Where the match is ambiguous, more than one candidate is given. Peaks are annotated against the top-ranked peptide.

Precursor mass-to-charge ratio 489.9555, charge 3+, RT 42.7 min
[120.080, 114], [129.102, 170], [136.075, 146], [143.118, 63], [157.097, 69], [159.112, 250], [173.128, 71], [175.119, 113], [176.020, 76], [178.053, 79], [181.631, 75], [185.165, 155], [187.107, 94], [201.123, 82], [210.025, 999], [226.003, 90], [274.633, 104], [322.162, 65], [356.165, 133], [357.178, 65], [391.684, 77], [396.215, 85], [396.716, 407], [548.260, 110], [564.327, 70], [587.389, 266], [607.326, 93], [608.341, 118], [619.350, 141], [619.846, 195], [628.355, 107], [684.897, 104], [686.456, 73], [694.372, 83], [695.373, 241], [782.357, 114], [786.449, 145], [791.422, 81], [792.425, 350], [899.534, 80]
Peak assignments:
  175.119 y1+ +R
  786.449 y6+
  899.534 y7+ +L
  564.327 y9++ +DL
  628.355 y10++ +Q
  684.897 y11++ +L
  619.350 y10-H2O++
  619.846 y10-NH3++
  185.165 a2+
Assignment: VLQDLLSE[Carbamidomethyl]KLPR
Confidence: toss-up
Could also be: VLQDLLSEK[Carbamidomethyl]LPR [long shot]
The doubt is over which residue is modified.

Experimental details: Biological source: Mus musculus. Sample conditions: material: keratinocytes; genotype: Cre-inducible TurboID-MAP3K1 transgenic. Peptides were produced with trypsin as the protease. Acquisition: HCD on Orbitrap Eclipse.